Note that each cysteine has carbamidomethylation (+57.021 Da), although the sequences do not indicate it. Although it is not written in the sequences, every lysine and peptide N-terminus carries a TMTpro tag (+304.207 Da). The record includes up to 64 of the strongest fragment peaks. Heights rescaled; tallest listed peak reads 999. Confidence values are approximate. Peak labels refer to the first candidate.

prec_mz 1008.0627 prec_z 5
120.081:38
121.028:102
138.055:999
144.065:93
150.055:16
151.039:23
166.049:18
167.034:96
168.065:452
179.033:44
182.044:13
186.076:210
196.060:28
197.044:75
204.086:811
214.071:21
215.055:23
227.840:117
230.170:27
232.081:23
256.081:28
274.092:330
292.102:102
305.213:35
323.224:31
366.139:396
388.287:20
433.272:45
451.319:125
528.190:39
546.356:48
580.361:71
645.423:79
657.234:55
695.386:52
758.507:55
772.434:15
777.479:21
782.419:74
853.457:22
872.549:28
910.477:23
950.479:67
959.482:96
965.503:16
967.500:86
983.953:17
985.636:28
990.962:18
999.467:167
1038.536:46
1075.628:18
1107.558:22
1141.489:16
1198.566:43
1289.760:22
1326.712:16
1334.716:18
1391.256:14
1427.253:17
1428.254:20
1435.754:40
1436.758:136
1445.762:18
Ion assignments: -
Match: none found
Precursor neutral mass: 5035.277 Da

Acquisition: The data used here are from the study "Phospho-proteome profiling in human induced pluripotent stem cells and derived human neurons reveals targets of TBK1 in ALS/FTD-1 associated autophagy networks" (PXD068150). Origin (species): Homo sapiens. Experimental condition: method: TMTpro 18-plex, Orbitrap HCD MS2. Enzyme: trypsin. Which fragmentation method? HCD.